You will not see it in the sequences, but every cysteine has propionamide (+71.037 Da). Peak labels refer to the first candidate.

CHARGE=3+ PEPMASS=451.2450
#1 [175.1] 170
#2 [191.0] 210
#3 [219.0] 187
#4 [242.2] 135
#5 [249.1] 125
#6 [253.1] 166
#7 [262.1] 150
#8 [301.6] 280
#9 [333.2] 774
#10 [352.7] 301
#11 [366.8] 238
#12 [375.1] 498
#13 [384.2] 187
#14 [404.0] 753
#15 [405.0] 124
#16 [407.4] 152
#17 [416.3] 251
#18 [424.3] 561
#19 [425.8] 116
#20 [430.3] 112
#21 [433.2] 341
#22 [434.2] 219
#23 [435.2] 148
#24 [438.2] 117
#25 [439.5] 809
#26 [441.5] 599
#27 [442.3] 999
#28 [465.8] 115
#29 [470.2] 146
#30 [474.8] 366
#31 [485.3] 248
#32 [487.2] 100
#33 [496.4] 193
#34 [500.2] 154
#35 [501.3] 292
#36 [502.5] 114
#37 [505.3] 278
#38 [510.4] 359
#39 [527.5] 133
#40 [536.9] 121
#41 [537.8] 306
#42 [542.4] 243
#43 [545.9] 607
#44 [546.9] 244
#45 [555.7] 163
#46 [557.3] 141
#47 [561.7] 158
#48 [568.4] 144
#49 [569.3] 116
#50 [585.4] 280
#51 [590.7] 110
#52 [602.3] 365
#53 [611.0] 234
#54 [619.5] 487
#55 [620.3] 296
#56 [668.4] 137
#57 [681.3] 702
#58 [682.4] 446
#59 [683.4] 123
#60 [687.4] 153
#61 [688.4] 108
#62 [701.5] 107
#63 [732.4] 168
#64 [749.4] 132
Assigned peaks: 175.1 = y1+ | 242.2 = b2+ | 262.1 = y2+ | 333.2 = y3+ | 366.8 = b6++ | 384.2 = y7++ | 424.3 = b7++ | 474.8 = b8++ | 487.2 = y5-H2O+ | 505.3 = y5+ | 510.4 = b9++ | 545.9 = b10++ | 557.3 = a5+ | 585.4 = b5+ | 732.4 = b6+
ID: IKETLFDTAASR [99%]
Error: -0.9 ppm
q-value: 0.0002
Observed mass: 1350.713 Da
Residues the ladder does not order: I1-K2, E3-L5

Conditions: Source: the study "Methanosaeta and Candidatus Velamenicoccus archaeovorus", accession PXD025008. Experimental condition: run type: fraction series; organism: Methanosaeta and Candidatus Velamenicoccus archaeovorus (enrichment culture); material: cells; medium: methanogenic medium with limonene as carbon source; extract: 10 000 S pellet (10kS cells); fraction: gel slice 02. The digesting enzyme was trypsin. The fragmentation method was CID, and the measurements were made on LTQ Orbitrap Velos. The fragment scans are low resolution (about ±0.5 m/z).